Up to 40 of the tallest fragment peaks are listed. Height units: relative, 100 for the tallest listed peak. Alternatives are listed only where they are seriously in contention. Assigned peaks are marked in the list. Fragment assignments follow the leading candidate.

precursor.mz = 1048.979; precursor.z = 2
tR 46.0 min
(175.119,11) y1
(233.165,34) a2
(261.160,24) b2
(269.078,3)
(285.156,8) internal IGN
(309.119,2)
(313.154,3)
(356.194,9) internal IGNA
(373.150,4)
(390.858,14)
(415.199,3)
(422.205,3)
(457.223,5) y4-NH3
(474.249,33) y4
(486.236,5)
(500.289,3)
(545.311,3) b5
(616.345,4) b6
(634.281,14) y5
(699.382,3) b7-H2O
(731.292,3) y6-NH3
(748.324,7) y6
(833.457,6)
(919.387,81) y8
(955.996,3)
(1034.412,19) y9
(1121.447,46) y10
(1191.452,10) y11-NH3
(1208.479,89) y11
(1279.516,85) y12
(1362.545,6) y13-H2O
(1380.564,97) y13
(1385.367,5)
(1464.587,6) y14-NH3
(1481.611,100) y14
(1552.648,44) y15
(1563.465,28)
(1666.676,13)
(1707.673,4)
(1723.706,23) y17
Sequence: FIIGNATTASSDGNNC(+57.02)PAMR (very strong)
Modifications: carbamidomethylation on C16
Elemental formula: C85H137N27O31S2
Intensity explained: 89%
Bonds covered: 14 of 19
Precursor neutral mass: 2095.943 Da
Specificity: one end was not made by the enzyme

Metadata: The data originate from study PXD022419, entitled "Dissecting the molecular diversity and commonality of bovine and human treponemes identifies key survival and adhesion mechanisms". Recorded for this sample: organism: Treponema phagedenis; material: cell pellet. The proteins underwent trypsin digestion. Run on Q Exactive.